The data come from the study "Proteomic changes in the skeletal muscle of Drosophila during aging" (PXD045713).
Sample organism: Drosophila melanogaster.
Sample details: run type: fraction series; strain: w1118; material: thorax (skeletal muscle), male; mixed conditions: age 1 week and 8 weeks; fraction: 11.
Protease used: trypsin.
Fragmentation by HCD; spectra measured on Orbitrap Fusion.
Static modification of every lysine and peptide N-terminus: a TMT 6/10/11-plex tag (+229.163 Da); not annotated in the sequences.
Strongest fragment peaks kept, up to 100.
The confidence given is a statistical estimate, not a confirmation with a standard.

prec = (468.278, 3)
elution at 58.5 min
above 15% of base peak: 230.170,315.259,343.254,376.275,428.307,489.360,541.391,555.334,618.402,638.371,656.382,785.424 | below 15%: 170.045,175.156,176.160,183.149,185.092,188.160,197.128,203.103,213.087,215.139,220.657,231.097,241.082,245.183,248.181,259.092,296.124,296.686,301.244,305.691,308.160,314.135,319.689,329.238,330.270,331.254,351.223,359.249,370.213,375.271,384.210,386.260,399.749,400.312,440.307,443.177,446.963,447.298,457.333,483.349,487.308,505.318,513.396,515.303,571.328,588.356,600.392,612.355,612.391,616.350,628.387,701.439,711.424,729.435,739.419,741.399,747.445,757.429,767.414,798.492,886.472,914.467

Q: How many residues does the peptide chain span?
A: Its length is 8 residues.

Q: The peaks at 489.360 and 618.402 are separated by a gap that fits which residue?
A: The step is 129.042; glutamate (E) has residue mass 129.043 and matches it.

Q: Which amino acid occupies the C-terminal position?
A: Lysine, written K.

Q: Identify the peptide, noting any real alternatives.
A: LPDTEELK 99%

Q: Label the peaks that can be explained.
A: 185.092 -> internal-PD-CO, 203.103 -> internal-TE-CO, 213.087 -> internal-PD, 230.170 -> cleaved tag, 231.097 -> internal-TE, 241.082 -> internal-EE-H2O, 245.183 -> y2++, 259.092 -> internal-EE, 296.124 -> internal-PDT-H2O, 314.135 -> internal-PDT, 315.259 -> a1+, 343.254 -> b1+, 359.249 -> y1-NH3+, 376.275 -> y1+, 440.307 -> b2+, 443.177 -> internal-PDTE, 489.360 -> y2+, 555.334 -> b3+, 600.392 -> y3-H2O+, 618.402 -> y3+, 628.387 -> a4+, 638.371 -> b4-H2O+, 656.382 -> b4+, 729.435 -> y4-H2O+, 747.445 -> y4+, 757.429 -> a5+, 767.414 -> b5-H2O+, 785.424 -> b5+, 886.472 -> a6+, 914.467 -> b6+

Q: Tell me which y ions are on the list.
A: y1, y2, y3 and y4.

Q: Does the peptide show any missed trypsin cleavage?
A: No missed sites.

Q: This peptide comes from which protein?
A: 3-hydroxyisobutyryl-CoA hydrolase, mitochondrial (Hibch, Q86BP1), residues 378 to 385.